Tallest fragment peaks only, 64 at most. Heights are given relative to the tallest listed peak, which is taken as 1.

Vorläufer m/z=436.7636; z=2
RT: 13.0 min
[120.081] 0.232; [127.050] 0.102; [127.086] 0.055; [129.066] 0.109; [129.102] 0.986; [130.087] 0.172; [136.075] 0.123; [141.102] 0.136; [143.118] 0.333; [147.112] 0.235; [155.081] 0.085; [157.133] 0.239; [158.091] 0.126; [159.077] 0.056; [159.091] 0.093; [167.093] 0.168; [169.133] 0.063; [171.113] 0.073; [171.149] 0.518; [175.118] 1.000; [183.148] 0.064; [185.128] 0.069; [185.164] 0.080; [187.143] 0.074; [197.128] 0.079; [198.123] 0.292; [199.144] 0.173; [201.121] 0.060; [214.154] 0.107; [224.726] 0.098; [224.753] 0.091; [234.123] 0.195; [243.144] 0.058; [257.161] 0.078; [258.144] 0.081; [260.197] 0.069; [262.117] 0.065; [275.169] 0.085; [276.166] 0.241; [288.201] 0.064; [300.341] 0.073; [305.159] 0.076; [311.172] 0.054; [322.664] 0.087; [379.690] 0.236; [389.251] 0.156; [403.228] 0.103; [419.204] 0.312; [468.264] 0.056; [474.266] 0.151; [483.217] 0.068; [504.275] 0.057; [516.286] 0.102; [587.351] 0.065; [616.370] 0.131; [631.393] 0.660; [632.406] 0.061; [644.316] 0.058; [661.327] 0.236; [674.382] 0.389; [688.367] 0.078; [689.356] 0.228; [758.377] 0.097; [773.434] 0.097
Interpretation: VVSLAGAQK (firm)
Modifications: none; Molecular formula: C38H69N11O12; Calculated monoisotopic mass: 871.5127 Da; Error: -0.1 ppm; Explained intensity: 28%; Backbone bonds with an ion: 6 of 8; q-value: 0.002; Neutral mass: 871.513 Da
Identified fragments:
* 129.102 = y1-H2O
* 130.087 = y1-NH3
* 147.112 = y1
* 171.149 = a2
* 199.144 = b2
* 257.161 = y2-H2O
* 258.144 = y2-NH3
* 275.169 = y2
* 403.228 = y4
* 474.266 = y5
* 587.351 = y6
* 674.382 = y7

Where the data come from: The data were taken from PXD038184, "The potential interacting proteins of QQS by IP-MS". Organism of origin: Arabidopsis thaliana. Sample details: material: anthers; time: flower stage 12-15; extract: immunoprecipitate. Cleavage enzyme: trypsin. MS2 spectra: HCD, acquired on LTQ.